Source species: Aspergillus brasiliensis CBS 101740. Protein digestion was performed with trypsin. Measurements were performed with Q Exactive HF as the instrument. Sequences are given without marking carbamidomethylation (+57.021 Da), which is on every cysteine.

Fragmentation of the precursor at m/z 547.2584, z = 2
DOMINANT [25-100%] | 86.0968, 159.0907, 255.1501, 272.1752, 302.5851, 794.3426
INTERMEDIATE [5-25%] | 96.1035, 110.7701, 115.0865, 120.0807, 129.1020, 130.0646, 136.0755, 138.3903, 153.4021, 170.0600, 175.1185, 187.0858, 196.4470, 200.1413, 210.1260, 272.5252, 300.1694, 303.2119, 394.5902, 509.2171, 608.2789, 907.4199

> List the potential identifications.
WIGEVSCSR (prob. 99%)

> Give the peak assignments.
86.0968 imm(L/I), 159.0907 imm(W), 175.1185 y1+, 272.1752 a2+, 300.1694 b2+, 608.2789 y5+, 794.3426 y7+, 907.4199 y8+